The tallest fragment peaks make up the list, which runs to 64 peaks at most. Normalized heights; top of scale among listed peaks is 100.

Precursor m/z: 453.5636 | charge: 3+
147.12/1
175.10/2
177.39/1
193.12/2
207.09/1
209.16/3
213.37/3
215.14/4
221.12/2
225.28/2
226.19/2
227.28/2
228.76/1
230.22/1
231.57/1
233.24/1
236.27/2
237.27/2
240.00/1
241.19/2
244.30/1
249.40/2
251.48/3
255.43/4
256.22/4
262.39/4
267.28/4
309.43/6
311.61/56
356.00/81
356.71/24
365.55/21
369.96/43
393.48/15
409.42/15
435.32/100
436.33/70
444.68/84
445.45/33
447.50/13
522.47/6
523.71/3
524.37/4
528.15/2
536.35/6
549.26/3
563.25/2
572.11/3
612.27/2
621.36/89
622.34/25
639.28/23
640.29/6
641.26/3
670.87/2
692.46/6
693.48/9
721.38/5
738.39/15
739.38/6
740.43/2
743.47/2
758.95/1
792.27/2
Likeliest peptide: TNIM(+15.99)YVPYVSR (0.95)
Elemental formula: C61H95N15O18S; Theoretical neutral mass: 1357.6700 Da; Protein match: NAD(P)H-quinone oxidoreductase subunit H (ndhH, P27724); Order not fixed by the main ion series: T1-Y5, Y8-V9, S10-R11
Peaks accounted for:
m/z 524.37: y4
m/z 621.36: y5
m/z 311.61: y5^2+
m/z 639.28: b5
m/z 738.39: b6
m/z 369.96: b6^2+
m/z 549.26: b9^2+
m/z 721.38: b6-NH3
m/z 409.42: b7-H2O^2+
m/z 447.50: p-H2O^3+
m/z 622.34: y5 isotope
m/z 640.29: b5 isotope
m/z 739.38: b6 isotope

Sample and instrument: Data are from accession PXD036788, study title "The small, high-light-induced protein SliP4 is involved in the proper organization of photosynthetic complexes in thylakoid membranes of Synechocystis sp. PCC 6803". Source species: Synechocystis sp. PCC 6803. Anti-FLAG pull-down of SliP4:3xFLAG from solubilised membranes, clear-native/SDS-PAGE, Coomassie-stained bands/spots excised, in-gel trypsin digestion; LTQ Orbitrap Velos with CID ion-trap MS/MS. Digest: trypsin. The experiment used LTQ Orbitrap Velos as its mass spectrometer. The fragment scans are low resolution (about ±0.5 m/z).